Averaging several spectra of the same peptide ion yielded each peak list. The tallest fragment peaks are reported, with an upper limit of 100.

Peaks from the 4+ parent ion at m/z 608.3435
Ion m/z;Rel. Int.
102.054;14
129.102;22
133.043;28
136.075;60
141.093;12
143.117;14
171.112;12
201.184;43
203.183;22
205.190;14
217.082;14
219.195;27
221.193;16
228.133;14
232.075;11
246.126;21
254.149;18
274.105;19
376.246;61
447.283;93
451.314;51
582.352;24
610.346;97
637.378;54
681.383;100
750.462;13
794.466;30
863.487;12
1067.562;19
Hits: {"[+304.2054]-AAYALSEGLGVIAC[+57.0215]IGEK[+304.2054]": "99%"}
Modifications: an iTRAQ 8-plex tag on the N-terminus, carbamidomethylation on C14 and an iTRAQ 8-plex tag on K18; Formula: C94[13C]14H180N26[15N]2O32S; Monoisotopic mass: 2429.3450 Da; Explained intensity: 79%; Source protein: Triosephosphate isomerase, chloroplastic (TIM, Q9SKP6); Protein's organism: Arabidopsis thaliana; Residues the ladder does not order: S6-G8, L9-C14, G16-E17
Peak labels:
  451.31 y1
  637.38 y3
  750.46 y4
  376.25 b1
  447.28 b2
  610.35 b3
  681.38 b4
  794.47 b5
  1067.56 b8
  863.49 b6-H2O
  582.35 a3
  143.12 int(GL-CO)
  171.11 int(GL)
  217.08 int(SE)
  228.13 int(GLG)
  232.08 int(AC[+57.0215])
  274.11 int(SEG)
  102.05 immonium E
  133.04 immonium C(cam)
  136.08 immonium Y

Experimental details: The sample is from Arabidopsis thaliana. These are HCD spectra.